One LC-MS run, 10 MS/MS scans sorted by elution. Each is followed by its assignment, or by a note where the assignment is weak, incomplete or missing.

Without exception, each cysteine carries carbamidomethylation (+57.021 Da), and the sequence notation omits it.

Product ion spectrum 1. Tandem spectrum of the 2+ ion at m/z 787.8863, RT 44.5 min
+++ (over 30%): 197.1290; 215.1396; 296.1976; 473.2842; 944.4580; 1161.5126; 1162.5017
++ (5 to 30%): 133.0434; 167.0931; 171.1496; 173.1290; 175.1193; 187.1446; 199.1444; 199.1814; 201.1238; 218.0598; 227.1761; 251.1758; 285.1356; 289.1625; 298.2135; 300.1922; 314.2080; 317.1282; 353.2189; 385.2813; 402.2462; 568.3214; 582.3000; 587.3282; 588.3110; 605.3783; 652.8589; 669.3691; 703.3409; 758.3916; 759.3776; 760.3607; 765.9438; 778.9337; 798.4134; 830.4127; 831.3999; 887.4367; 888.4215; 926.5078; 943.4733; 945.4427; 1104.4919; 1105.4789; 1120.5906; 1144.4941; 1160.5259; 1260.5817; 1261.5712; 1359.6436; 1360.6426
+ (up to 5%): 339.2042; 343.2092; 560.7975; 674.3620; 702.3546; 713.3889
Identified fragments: 175.12 y1 +R, 289.16 y2 +N, 402.25 y3 +I, 473.28 y4 +A, 588.31 y5 +N[Deamidated], 703.34 y6 +N[Deamidated], 760.36 y7 +G, 831.40 y8 +A, 888.42 y9 +G, 945.44 y10 +G, 1105.48 y11 +C, 1162.50 y12 +G, 1261.57 y13 +V, 1360.64 y14 +V, 215.14 b2 +IT, 314.21 b3 +V, 197.13 b2-H2O, 296.20 b3-H2O, 187.14 a2, 171.15 int VV-CO, 173.13 int TV-CO, 199.14 int VV, 201.12 int TV, 218.06 int GC, 300.19 int TVV, 317.13 int VGC, 133.04 immonium C(cam)
Top hit: ITVVGCGGAGN[Deamidated]N[Deamidated]AINR - 0.75

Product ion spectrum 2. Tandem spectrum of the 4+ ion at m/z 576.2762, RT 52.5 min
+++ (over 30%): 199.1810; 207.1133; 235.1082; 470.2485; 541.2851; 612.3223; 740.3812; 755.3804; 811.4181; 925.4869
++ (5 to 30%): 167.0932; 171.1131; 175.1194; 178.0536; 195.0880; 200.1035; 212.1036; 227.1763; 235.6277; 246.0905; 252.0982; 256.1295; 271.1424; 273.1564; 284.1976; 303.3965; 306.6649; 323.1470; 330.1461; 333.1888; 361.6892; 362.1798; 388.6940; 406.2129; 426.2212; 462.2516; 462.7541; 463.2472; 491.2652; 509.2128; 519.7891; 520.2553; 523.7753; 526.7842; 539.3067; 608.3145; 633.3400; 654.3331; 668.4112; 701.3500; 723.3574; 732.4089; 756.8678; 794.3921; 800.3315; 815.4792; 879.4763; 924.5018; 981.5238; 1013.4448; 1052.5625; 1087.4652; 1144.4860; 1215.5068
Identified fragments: 175.12 y1 +R, 333.19 y3 +SA, 470.25 y4 +H, 235.63 y4(2+), 541.29 y5 +A, 612.32 y6 +A, 306.66 y6(2+), 740.38 y7 +Q, 811.42 y8 +A, 406.21 y8(2+), 924.50 y9 +I, 462.75 y9(2+), 981.52 y10 +G, 491.27 y10(2+), 1052.56 y11 +A, 526.78 y11(2+), 608.31 y12(2+) +Y, 701.35 y14(2+) +GE, 235.11 b2 +YA, 1087.47 b10, 723.36 y7-NH3, 361.69 y7-H2O(2+), 362.18 y7-NH3(2+), 794.39 y8-NH3, 756.87 y15-NH3(2+), 207.11 a2, 167.09 int GH-CO, 171.11 int GI, 195.09 int GH, 200.10 int AQ, 246.09 int MN, 271.14 int NVG, 323.15 int GHQ
Top hit: YAMNVGHQGEYAGIAQAAHSAR - 0.99
Chemical formula: C98H148N32O31S; Theoretical neutral mass: 2301.0709 Da; Error: +2.1 ppm; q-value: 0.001

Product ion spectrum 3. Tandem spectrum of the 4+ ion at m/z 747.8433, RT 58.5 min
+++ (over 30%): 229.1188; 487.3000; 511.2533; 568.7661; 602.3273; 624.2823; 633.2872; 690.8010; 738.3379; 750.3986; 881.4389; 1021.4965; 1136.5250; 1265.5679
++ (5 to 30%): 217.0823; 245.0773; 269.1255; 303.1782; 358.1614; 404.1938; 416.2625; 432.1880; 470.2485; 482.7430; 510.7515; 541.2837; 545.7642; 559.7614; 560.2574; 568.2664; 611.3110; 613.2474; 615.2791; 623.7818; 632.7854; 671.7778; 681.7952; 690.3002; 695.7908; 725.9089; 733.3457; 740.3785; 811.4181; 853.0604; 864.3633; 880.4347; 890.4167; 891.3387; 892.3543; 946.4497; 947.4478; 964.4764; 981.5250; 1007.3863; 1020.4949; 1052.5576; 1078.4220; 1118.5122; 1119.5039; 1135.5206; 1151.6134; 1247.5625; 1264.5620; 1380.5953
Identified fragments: 470.25 y4, 541.28 y5 +A, 740.38 y7 +QA, 811.42 y8 +A, 981.53 y10 +GI, 1052.56 y11 +A, 853.06 y24(3+), 269.13 b3 +GPN, 432.19 b4 +Y, 404.19 a4
Top hit: GPNYPNYAMNVGHQGE[Carboxy]YAGIAQAAHSAR - 0.30

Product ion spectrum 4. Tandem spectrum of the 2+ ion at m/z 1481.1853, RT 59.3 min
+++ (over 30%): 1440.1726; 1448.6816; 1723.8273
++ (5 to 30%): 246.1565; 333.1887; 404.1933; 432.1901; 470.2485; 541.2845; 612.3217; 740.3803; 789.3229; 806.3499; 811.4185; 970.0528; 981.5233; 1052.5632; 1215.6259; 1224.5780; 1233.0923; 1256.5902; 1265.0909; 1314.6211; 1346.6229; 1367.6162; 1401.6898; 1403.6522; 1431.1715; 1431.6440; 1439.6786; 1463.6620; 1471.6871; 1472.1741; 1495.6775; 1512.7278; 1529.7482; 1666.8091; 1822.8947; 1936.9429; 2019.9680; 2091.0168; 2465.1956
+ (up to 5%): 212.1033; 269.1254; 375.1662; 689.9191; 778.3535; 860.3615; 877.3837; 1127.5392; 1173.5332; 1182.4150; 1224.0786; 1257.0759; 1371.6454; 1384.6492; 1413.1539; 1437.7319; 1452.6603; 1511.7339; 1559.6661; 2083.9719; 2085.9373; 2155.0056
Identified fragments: 246.16 y2 +AR, 333.19 y3 +S, 470.25 y4 +H, 541.28 y5 +A, 612.32 y6 +A, 740.38 y7 +Q, 811.42 y8 +A, 981.52 y10 +GI, 1052.56 y11 +A, 1215.63 y12 +Y, 1401.69 y14 +GE, 1529.75 y15 +Q, 1666.81 y16 +H, 1723.83 y17 +G, 1822.89 y18 +V, 1936.94 y19 +N, 2083.97 y20 +M[Oxidation], 2155.01 y21 +A, 1265.09 y24(2+) +PNY, 1346.62 y25(2+) +Y, 1403.65 y26(2+) +N, 269.13 b3 +GPN, 432.19 b4 +Y, 806.35 b7 +PNY, 877.38 b8 +A, 1559.67 b14, 1511.73 y15-H2O, 1512.73 y15-NH3, 2019.97 y20-CH4SO, 2091.02 y21-CH4SO, 1233.09 y24-CH4SO(2+), 1314.62 y25-CH4SO(2+), 1371.65 y26-CH4SO(2+), 789.32 b7-NH3, 860.36 b8-NH3, 1173.53 b11-CH4SO, 1367.62 b13-CH4SO, 1495.68 b14-CH4SO, 2085.94 b20-CH4SO, 404.19 a4, 778.35 a7, 1448.68 prec-CH4SO(2+), 1471.69 prec-H2O(2+), 1472.17 prec-NH3(2+), 212.10 int PN, 375.17 int PNY
Top hit: GPNYPNYAM[Oxidation]NVGHQGEYAGIAQAAHSAR with an M+1 precursor - 0.99
Chemical formula: C127H186N40O41S; Theoretical neutral mass: 2959.3420 Da; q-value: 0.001

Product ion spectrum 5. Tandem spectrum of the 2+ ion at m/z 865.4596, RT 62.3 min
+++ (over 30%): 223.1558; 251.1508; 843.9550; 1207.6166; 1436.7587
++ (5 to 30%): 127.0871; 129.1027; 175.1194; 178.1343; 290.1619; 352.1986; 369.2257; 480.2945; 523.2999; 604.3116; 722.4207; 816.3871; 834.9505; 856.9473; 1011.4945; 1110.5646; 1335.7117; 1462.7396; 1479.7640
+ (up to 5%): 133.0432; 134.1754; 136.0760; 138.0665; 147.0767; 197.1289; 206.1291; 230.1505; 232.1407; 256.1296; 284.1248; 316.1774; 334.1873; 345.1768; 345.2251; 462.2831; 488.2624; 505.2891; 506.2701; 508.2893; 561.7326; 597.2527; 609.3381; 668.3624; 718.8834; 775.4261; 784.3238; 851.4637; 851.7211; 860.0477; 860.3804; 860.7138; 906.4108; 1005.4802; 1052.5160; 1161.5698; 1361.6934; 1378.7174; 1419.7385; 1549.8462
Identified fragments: no ion series assigned
Top hit: unassigned

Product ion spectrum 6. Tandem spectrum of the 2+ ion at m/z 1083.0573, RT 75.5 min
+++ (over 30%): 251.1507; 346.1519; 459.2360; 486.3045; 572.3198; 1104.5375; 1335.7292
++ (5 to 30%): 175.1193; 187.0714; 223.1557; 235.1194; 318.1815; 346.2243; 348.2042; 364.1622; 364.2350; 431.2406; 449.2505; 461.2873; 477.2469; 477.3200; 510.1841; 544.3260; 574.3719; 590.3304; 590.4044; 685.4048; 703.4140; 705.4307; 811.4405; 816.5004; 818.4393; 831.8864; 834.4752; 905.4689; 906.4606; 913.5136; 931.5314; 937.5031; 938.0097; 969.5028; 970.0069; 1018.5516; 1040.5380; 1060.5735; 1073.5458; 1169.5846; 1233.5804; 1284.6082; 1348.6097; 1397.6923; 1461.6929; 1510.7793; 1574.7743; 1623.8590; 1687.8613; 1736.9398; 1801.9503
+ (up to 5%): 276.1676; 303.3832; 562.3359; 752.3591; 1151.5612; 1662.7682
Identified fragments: 175.12 y1 +R, 276.17 y2 +T, 486.30 y4 +PI, 1104.54 y10, 1233.58 y11 +E, 1348.61 y12 +D, 1461.69 y13 +L, 1574.77 y14 +L, 1687.86 y15 +I, 969.50 y17(2+) +HL, 364.16 b3 +EPH, 477.25 b4 +L, 590.33 b5 +I, 703.41 b6 +L, 816.50 b7 +L, 931.53 b8 +D, 1060.57 b9 +E, 1040.54 y10-CH4SO, 1169.58 y11-CH4SO, 1284.61 y12-CH4SO, 1397.69 y13-CH4SO, 1510.78 y14-CH4SO, 1623.86 y15-CH4SO, 1736.94 y16-CH4SO, 937.50 y17-CH4SO(2+), 346.15 b3-H2O, 459.24 b4-H2O, 572.32 b5-H2O, 685.40 b6-H2O, 913.51 b8-H2O, 449.25 a4, 562.34 a5, 1073.55 prec-H2O(2+), 223.16 int HL-CO, 235.12 int PH, 251.15 int HL, 348.20 int PHL, 364.24 int HLI, 461.29 int PHLI, 477.32 int HLIL, 574.37 int PHLIL, 938.01 y17-CH4SO(2+) iso1, 970.01 y17(2+) iso1
Top hit: EPHLILLDEPTGTM[Oxidation]DPITR with an M+1 precursor - 0.99
Chemical formula: C94H154N24O32S; Theoretical neutral mass: 2163.0882 Da; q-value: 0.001

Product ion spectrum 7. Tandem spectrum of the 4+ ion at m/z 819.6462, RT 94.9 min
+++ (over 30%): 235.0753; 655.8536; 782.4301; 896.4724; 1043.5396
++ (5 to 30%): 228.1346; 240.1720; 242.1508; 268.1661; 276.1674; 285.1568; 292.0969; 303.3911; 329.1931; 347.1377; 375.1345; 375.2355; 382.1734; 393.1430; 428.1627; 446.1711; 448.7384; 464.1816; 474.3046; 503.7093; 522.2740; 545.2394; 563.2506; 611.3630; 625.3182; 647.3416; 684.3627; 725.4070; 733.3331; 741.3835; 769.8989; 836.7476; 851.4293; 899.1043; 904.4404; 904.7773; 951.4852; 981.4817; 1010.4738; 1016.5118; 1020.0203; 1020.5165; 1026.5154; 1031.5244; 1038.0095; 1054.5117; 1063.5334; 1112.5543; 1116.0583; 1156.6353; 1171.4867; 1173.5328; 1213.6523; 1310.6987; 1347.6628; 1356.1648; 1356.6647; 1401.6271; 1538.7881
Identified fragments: 276.17 y2 +TR, 375.24 y3 +V, 474.30 y4 +V, 611.36 y5 +H, 725.41 y6 +N, 782.43 y7 +G, 896.47 y8 +N, 448.74 y8(2+), 1043.54 y9 +F, 522.27 y9(2+), 1156.64 y10 +I, 1213.65 y11 +G, 1310.70 y12 +P, 655.85 y12(2+), 684.36 y13(2+) +G, 741.38 y15(2+) +GG, 1538.79 y16 +G, 769.90 y16(2+), 851.43 y17(2+) +Y, 951.49 y19(2+) +SI, 1020.02 y20(2+) +H, 1063.53 y21(2+) +S, 1356.16 y26(2+), 904.44 y26(3+), 235.08 b2 +SM[Oxidation], 292.10 b3 +G, 393.14 b4 +T, 464.18 b5 +A, 563.25 b6 +V, 1026.52 y9-NH3, 647.34 y12-NH3(2+), 375.13 b4-H2O, 446.17 b5-H2O, 545.24 b6-H2O, 228.13 int AVG, 268.17 int PGI, 904.78 y26(3+) iso1, 1020.52 y20(2+) iso1, 1356.66 y26(2+) iso1
Top hit: SM[Oxidation]GTAVGFSFFSHSIYGGGGPGIFNGNHVVTR with an M+2 precursor - 0.99
Chemical formula: C147H213N41O43S; Theoretical neutral mass: 3272.5462 Da; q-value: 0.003

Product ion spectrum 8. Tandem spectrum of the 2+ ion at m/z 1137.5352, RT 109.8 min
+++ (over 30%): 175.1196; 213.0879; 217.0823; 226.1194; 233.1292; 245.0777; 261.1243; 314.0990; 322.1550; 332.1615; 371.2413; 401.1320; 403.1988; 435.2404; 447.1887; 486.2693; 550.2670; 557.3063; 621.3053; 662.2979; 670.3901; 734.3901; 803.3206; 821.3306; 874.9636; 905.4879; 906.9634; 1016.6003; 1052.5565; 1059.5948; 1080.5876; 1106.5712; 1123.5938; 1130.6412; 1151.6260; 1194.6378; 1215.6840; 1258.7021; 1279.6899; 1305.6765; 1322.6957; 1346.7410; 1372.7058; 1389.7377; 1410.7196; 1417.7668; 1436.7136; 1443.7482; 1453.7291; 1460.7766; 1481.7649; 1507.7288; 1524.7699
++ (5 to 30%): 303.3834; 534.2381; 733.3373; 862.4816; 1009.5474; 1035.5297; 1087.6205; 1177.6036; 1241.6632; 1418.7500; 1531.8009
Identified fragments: 175.12 y1 +R, 322.16 y2 +M[Oxidation], 435.24 y3 +L, 550.27 y4 +D, 621.31 y5 +A, 734.39 y6 +I, 905.49 y7 +K[Carbamyl], 1052.56 y8 +F, 1123.59 y9 +A, 1194.64 y10 +A, 1322.70 y11 +Q, 1453.73 y12 +M, 1524.77 y13 +A, 245.08 b2 +DE, 821.33 b8, 371.24 y3-CH4SO, 486.27 y4-CH4SO, 557.31 y5-CH4SO, 670.39 y6-CH4SO, 1035.53 y8-NH3, 1059.59 y9-CH4SO, 1106.57 y9-NH3, 1130.64 y10-CH4SO, 1177.60 y10-NH3, 1258.70 y11-CH4SO, 1305.68 y11-NH3, 1389.74 y12-CH4SO, 1436.71 y12-NH3, 1460.78 y13-CH4SO, 1507.73 y13-NH3, 1531.80 y14-CH4SO, 314.10 b3-H2O, 401.13 b4-H2O, 803.32 b8-H2O, 217.08 a2, 233.13 int PY-CO, 261.12 int PY, 332.16 int PYA, 403.20 int PYAA, 447.19 int ADLM[Oxidation], 534.24 int PYAAM, 662.30 int PYAAMQ
Top hit: DESSPYAAMQAAFK[Carbamyl]IADLM[Oxidation]R - 0.90
Chemical formula: C97H152N26O33S2; Theoretical neutral mass: 2273.0457 Da; Error: +4.5 ppm; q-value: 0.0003; Organism: Methanococcus maripaludis

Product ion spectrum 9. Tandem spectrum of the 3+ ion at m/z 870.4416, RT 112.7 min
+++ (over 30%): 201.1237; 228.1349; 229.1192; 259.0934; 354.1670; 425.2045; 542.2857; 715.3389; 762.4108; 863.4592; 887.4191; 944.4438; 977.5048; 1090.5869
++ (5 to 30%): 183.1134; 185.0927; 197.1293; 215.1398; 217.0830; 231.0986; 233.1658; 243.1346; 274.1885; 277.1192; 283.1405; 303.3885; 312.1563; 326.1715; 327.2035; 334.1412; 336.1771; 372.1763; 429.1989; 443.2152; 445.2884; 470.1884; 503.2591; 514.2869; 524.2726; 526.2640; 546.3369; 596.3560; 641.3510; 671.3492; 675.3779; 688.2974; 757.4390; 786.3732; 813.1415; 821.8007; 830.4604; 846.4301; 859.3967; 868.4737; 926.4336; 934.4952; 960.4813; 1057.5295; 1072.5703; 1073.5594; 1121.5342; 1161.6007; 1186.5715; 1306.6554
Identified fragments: 274.19 y2 +VR, 934.50 y8, 259.09 b2 +EE, 372.18 b3 +I, 443.22 b4 +A, 542.29 b5 +V, 641.35 b6 +V, 868.47 b8 +QV, 354.17 b3-H2O, 425.20 b4-H2O, 524.27 b5-H2O, 231.10 a2, 514.29 a5, 327.20 int VVQ, 334.14 int FEG
Top hit: EEIAVVQVFEGTSE[Carboxy]LNTSETKVR - 0.20; alternatively EEIAVVQVFE[Carboxy]GTSELNTSETKVR - 0.15
Positional isomers that this scan does not fully resolve.

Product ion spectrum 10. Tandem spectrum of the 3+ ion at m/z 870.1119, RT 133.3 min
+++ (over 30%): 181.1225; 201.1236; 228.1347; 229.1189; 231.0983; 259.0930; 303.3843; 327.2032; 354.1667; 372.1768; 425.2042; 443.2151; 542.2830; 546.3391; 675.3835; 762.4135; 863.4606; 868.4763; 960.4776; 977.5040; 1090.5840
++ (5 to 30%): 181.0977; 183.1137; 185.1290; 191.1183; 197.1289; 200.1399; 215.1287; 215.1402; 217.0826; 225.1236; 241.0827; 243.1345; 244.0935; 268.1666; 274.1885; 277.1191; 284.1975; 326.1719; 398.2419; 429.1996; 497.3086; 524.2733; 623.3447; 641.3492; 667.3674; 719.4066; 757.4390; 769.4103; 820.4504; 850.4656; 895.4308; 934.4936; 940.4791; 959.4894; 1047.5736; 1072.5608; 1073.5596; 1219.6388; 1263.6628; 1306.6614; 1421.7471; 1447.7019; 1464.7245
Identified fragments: 274.19 y2 +VR, 546.34 y4 +TK[Carbamyl], 675.38 y5 +E, 762.41 y6 +S, 863.46 y7 +T, 977.50 y8 +N, 1090.58 y9 +L, 1219.64 y10 +E, 1306.66 y11 +S, 1464.72 y13 +GT, 259.09 b2 +EE, 372.18 b3 +I, 443.22 b4 +A, 542.28 b5 +V, 641.35 b6 +V, 769.41 b7 +Q, 868.48 b8 +V, 959.49 y8-H2O, 960.48 y8-NH3, 1073.56 y9-NH3, 1447.70 y13-NH3, 241.08 b2-H2O, 354.17 b3-H2O, 425.20 b4-H2O, 524.27 b5-H2O, 623.34 b6-H2O, 850.47 b8-H2O, 231.10 a2, 185.13 int IA, 200.14 int VQ-CO, 215.14 int EI-CO, 217.08 int SE, 225.12 int EI-H2O, 228.13 int VQ, 243.13 int EI, 277.12 int FE, 284.20 int IAV, 327.20 int VVQ, 398.24 int AVVQ
Top hit: EEIAVVQVFEGTSELNTSETK[Carbamyl]VR - 0.90
Chemical formula: C111H182N30O42; Theoretical neutral mass: 2607.3028 Da; Error: +4.2 ppm; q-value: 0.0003; Organism: Methanococcus maripaludis

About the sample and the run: Organism: Methanococcus maripaludis. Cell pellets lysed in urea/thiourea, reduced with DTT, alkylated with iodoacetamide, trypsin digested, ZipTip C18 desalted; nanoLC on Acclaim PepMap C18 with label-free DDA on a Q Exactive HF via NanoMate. Experimental condition: strain: JJ (DSM 2067); genome: CP026606; material: cells; medium: McSe medium. The peptides result from digestion with trypsin. Method used for fragmentation: HCD.